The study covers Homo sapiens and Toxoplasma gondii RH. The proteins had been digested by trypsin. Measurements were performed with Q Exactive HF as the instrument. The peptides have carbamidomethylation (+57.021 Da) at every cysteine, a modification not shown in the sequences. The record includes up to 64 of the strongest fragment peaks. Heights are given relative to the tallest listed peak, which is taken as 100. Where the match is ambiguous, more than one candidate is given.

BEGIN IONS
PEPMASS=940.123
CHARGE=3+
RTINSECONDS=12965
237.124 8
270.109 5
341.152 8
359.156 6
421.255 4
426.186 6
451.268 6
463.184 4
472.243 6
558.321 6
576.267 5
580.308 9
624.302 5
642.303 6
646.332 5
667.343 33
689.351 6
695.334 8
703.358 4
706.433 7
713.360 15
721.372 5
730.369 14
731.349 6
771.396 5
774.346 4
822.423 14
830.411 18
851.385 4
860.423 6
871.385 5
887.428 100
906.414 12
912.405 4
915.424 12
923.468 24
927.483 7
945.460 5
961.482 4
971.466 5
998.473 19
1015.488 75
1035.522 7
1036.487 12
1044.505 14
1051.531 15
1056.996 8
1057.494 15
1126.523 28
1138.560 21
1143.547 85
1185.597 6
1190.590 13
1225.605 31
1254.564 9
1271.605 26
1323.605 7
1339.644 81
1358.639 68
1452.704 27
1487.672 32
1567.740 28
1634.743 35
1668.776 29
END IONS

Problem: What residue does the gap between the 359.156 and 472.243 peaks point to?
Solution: The step is 113.087; leucine or isoleucine (L/I) has residue mass 113.084 and matches it.

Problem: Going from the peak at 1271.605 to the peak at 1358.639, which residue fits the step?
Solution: The gap amounts to 87.034; the matching residue is serine (S) at residue mass 87.032.

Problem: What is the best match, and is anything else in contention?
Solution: ADTALSTAPVGSLFESQQQGYSEYLR
Confidence: confident
Other candidates: none in contention

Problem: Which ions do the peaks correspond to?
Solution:
  270.109 b3-H2O
  341.152 b4-H2O
  359.156 b4
  451.268 y3
  472.243 b5
  580.308 y4
  642.303 b7-H2O
  667.343 y5
  830.411 y6
  887.428 y7
  927.483 b10
  998.473 y8-NH3
  1015.488 y8
  1044.505 y18^2
  1126.523 y9-NH3
  1143.547 y9
  1254.564 y10-NH3
  1271.605 y10
  1358.639 y11
  1487.672 y12
  1634.743 y13

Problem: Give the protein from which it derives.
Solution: Uncharacterized protein (BN1205_083300, B9PTP9, Toxoplasma gondii), residues 440 to 465.

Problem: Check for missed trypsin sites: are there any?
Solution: No missed cleavages.